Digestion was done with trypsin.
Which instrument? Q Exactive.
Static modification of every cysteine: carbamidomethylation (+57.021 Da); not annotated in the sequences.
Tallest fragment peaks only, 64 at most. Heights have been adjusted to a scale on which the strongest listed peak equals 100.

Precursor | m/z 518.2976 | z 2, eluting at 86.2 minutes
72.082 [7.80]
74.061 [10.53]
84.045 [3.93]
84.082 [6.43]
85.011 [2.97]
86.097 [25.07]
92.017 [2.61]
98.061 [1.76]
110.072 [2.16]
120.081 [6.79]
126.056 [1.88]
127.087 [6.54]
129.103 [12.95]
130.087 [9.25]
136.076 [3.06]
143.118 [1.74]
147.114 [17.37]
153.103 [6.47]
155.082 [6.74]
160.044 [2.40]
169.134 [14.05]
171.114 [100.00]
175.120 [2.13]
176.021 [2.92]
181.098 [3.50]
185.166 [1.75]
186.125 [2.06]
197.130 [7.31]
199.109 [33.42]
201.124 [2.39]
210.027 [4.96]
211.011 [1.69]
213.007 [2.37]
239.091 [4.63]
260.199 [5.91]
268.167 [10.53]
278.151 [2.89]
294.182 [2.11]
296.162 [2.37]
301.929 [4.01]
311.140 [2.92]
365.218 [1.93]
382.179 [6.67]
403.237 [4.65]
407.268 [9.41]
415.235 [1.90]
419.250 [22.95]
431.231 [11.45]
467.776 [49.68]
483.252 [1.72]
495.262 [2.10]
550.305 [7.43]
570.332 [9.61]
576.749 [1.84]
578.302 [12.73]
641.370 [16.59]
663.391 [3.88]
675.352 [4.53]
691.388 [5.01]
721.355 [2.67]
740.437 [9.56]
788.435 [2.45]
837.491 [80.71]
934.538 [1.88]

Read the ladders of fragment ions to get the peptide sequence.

The precursor m/z of 518.2976 at charge 2+ translates to a neutral mass of 1034.581 Da.

The y series is read from the C-terminus and starts from water plus a proton (19.018):
y1 147.114: +128.096 = K
y2 260.199: +113.085 = L/I
y3 407.268: +147.069 = F
y4 570.332: +163.064 = Y
y5 641.370: +71.038 = A
y6 740.437: +99.067 = V
y7 837.491: +97.054 = P
y8 934.538: +97.047 = P
Subtract the last y ion from the whole peptide (MH+): 101.05 = T

b series read N-terminus first; origin at a proton (1.007):
b2 199.109: +198.102 = maybe P + T; order not shown
b3 296.162: +97.053 = P

TPPVAYFLK is the matched peptide, and its calculated mass is 1034.580 Da. Telling L from I takes more than these masses.

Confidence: 99%
Peak identities: 171.11 -> a(2); 837.49 -> y(7); 467.78 -> y(8)^2; 199.11 -> b(2); 86.10 -> Imm-L/I; 419.25 -> y(7)^2; 147.11 -> y(1); 641.37 -> y(5); 169.13 -> internal-PV-CO; 129.10 -> y(1)-H2O; 578.30 -> internal-PVAYF; 431.23 -> internal-PVAY; 74.06 -> a(1); 268.17 -> a(3); 570.33 -> y(4); 740.44 -> y(6); 407.27 -> y(3); 130.09 -> y(1)-NH3; 72.08 -> Imm-V; 197.13 -> internal-PV; 120.08 -> Imm-F; 382.18 -> internal-AYF; 84.08 -> Imm-K-NH3; 260.20 -> y(2); 691.39 -> internal-PVAYFL; 675.35 -> internal-PPVAYF; 181.10 -> b(2)-H2O; 136.08 -> Imm-Y; 311.14 -> internal-YF; 278.15 -> b(3)-H2O; 296.16 -> b(3); 294.18 -> internal-PPV; 495.26 -> internal-AYFL; 365.22 -> internal-PPVA; 934.54 -> y(8)